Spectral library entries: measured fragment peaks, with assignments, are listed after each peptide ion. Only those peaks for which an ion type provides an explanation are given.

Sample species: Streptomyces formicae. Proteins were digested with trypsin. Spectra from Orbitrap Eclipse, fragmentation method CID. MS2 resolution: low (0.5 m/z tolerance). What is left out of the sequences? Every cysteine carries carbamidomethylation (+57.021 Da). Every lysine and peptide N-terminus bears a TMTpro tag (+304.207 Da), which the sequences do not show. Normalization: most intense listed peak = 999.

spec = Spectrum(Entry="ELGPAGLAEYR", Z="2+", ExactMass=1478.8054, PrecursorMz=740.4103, mz=[338.2,406.3,434.3,547.3,604.4,708.4,731.5,772.4,829.5,876.4,933.5,942.6,1013.6,1046.6,1047.5,1142.7,1143.6,1305.7], intensity=[528,85,506,352,243,142,362,131,184,217,556,204,215,808,107,999,165,177], label=["y2","a1","b1","b2","b3","y6","prec-H2O^2+","b5","b6","y8","y9","b7","b8","y10","y10 iso1","b9","b9 iso1","b10"])
Posterior probability: 0.99